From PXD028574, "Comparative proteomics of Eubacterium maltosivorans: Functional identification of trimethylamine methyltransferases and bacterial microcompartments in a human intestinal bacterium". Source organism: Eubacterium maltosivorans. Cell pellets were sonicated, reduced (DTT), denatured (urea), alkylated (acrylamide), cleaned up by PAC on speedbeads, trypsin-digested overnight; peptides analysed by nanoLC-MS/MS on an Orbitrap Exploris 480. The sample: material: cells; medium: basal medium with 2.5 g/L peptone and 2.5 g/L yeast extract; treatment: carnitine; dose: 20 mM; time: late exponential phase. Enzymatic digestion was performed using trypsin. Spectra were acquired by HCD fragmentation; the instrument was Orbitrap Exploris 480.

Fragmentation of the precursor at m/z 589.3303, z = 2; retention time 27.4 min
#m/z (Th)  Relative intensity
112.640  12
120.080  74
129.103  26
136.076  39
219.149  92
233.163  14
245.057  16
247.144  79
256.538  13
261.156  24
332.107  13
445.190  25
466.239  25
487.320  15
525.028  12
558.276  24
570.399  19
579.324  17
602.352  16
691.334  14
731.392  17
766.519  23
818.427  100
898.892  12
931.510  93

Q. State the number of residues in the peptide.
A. A total of 10 residues.

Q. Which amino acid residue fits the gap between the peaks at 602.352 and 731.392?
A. Observed difference: 129.040. Matching residue: glutamate (E). Residue mass: 129.043.

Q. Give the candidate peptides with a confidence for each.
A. VFISEDLLNK 90%

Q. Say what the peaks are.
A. y7 = 818.427, y8 = 931.510, a2 = 219.149, b2 = 247.144, imm. F = 120.080, y1-H2O = 129.103, int. ISED = 445.190, y2 = 261.156, y6 = 731.392, y5 = 602.352, y4 = 487.320, b6 = 691.334, int. SED = 332.107

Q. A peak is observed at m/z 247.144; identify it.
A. m/z 247.144 is b2: the first 2 residues (VF), charge 1+.

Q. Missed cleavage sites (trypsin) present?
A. No.

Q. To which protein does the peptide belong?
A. Trimethylamine methyltransferase (CPZ25_014380, A0A4P9CA32), residues 52 to 61.